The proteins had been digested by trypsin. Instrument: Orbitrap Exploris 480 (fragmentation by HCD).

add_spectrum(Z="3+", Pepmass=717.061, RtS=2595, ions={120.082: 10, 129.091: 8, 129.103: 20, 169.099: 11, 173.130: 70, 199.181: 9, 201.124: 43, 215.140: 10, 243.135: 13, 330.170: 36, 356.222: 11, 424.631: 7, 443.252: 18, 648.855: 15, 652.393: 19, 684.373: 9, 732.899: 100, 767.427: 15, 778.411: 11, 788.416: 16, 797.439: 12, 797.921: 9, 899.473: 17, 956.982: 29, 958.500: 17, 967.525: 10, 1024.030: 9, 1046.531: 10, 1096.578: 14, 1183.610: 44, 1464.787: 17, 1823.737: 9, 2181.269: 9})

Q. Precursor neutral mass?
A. Computed: 2148.161 Da. Method: (m/z − 1.00728) × 3.

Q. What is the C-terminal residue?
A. That is arginine (R).

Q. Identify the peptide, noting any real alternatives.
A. {"TVELLEPALSETVDHVLAGR": "99%"}

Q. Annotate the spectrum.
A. 169.099: int(PA), 173.130: a2, 201.124: b2, 215.140: int(EL-CO), 243.135: int(EL), 330.170: b3, 356.222: int(ELL), 443.252: b4, 648.855: y12²⁺, 652.393: y6, 684.373: y13²⁺, 732.899: y14²⁺, 767.427: y7, 788.416: y15-H2O²⁺, 967.525: y9, 1096.578: y10, 1183.610: y11, 1464.787: y14

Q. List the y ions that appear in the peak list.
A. y6, y7, y9, y10, y11, y12, y13 and y14.

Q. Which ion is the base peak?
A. m/z 732.899 represents y14²⁺, namely the last 14 residues (PALSETVDHVLAGR), charge 2+.

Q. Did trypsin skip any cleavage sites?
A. No missed cleavages.